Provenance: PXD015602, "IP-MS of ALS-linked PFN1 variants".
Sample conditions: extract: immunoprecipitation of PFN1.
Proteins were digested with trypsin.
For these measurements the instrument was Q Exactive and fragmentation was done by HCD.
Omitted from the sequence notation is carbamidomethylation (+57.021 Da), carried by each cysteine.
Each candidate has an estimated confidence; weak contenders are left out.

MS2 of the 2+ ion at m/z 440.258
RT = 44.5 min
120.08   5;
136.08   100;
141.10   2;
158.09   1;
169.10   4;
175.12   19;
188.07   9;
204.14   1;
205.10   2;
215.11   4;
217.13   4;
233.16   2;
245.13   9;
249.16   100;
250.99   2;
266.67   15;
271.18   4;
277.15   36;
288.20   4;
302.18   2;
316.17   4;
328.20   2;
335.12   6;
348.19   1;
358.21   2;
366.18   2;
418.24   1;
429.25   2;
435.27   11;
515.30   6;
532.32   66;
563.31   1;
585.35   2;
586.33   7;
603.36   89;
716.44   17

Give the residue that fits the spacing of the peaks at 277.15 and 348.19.
Observed 71.04, residue mass 71.04, matched to alanine (A).

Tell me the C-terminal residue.
Arginine, symbol R.

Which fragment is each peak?
136.08: Y immonium
249.16: a2
603.36: y5
532.32: y4
277.15: b2
175.12: y1
716.44: y6
266.67: y4 2+
435.27: y3
245.13: internal-PF
586.33: y5-NH3
515.30: y4-NH3
120.08: F immonium
169.10: internal-AP
271.18: y2-NH3
316.17: internal-APF
217.13: internal-PF-CO
288.20: y2
429.25: internal-LAPF
358.21: internal-PFL
302.18: y5 2+
141.10: internal-AP-CO
418.24: y3-NH3
348.19: b3
158.09: y1-NH3

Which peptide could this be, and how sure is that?
YLAPFLR, 0.99

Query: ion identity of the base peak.
Assignment for m/z 136.08: Y immonium, i.e. the immonium ion of tyrosine.

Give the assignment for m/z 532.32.
That's y4 at m/z 532.32, in other words the last 4 residues (PFLR), charge 1+.